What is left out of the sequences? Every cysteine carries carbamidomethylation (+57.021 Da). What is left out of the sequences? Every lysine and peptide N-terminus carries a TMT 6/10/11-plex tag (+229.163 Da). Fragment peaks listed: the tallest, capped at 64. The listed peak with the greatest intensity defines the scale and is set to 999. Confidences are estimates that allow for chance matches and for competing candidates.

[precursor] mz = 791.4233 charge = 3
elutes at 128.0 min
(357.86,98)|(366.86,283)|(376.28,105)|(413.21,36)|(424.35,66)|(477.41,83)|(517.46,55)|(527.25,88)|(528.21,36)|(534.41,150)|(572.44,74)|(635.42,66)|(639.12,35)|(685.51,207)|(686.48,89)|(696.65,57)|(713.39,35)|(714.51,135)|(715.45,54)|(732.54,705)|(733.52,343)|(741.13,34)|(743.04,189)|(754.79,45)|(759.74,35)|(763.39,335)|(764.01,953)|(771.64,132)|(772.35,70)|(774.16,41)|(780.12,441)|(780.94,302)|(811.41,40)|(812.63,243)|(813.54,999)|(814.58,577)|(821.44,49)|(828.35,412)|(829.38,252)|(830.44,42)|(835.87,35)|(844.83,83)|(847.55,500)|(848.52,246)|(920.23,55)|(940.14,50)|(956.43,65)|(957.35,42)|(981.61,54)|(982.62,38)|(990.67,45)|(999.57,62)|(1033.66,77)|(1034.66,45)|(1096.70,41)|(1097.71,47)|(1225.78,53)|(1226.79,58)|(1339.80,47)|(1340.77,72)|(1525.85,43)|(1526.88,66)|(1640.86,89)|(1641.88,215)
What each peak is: y1 (376.28), y2 (477.41), y3 (534.41), y4 (635.42), y5 (732.54), y5++ (366.86), y6 (847.55), y6++ (424.35), y7 (1033.66), y9++ (639.12), y10++ (696.65), y12++ (780.12), y13++ (844.83), b3 (572.44), b4 (685.51), b5 (813.54), b7 (981.61), b8 (1096.70), b9 (1225.78), b10 (1339.80), b11 (1525.85), b11++ (763.39), b12 (1640.86), b14++ (920.23), y5-H2O (714.51), y12-H2O++ (771.64), b4 isotope (686.48), y5 isotope (733.52), b5 isotope (814.58), y6 isotope (848.52), b7 isotope (982.62), y7 isotope (1034.66)
Sequences that fit:
- TQLLQPADENWDPTGTK | 99%
Mods: only the fixed ones
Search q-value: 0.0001
Residues the ladder does not order: T1-L3, P6-A7

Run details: This one is from Homo sapiens. Recorded for this sample: run type: fraction series; strain: Jurkat; material: cells; health: T-cell acute lymphoblastic leukemia cell line; time: 4 hours; tmt channels: vehicle (DMSO) x3, ALV1 1 µM, ALV2 1 µM; fraction: 8. The digestion used trypsin. Recorded with CID fragmentation (instrument: Orbitrap Fusion Lumos). Fragment masses are of low resolution, good to about 0.5 m/z.